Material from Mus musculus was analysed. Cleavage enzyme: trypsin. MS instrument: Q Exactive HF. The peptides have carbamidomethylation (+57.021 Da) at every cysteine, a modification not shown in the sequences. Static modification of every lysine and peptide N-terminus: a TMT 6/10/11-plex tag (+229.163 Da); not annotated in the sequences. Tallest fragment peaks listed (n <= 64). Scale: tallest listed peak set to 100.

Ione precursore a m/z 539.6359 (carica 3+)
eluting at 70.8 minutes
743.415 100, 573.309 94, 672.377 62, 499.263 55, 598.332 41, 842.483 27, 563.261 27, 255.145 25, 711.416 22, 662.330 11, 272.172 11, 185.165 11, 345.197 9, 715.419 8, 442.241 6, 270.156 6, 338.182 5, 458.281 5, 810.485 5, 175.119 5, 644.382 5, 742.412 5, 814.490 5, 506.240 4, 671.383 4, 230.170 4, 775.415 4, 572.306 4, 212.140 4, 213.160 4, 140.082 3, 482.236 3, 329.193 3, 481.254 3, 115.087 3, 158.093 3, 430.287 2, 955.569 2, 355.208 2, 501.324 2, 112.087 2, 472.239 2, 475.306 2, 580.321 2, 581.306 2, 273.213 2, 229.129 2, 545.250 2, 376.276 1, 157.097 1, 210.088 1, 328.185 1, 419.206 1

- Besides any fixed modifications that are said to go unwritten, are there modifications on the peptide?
  Yes. To be listed: oxidation on M11.

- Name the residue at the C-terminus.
  R (arginine).

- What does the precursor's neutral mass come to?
  1615.886 Da [(m/z − 1.00728) × 3].

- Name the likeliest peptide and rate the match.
  DLDVAVLVGSM(ox)PR
Confidence: high, 99%
Lower-ranked matches: -

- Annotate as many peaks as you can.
  imm(R-NH3) = 112.087; internal VG = 157.097; y_1-NH3 = 158.093; y_1 = 175.119; internal VL-CO = 185.165; internal VL = 213.160; intact tag = 230.170; y_2-NH3 = 255.145; y_2 = 272.172; internal LDV = 328.185; b_1 = 345.197; y_3-CH4SO = 355.208; y_3 = 419.206; a_2 = 430.287; y_4-CH4SO = 442.241; b_2 = 458.281; y_5-CH4SO = 499.263; y_4 = 506.240; y_5-H2O = 545.250; y_5 = 563.261; b_3 = 573.309; y_6-CH4SO = 598.332; a_4 = 644.382; y_6 = 662.330; b_4 = 672.377; y_7-CH4SO = 711.416; a_5 = 715.419; b_5 = 743.415; y_7 = 775.415; y_8-CH4SO = 810.485; a_6 = 814.490; b_6 = 842.483; b_7 = 955.569

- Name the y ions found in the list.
  y1, y2, y3, y4, y5, y6 and y7.

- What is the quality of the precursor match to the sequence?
  By calculation the m/z is 539.6342, which means an error of +3.2 ppm.

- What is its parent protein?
  Malate dehydrogenase, cytoplasmic (Mdh1, P14152), residues 80 to 92.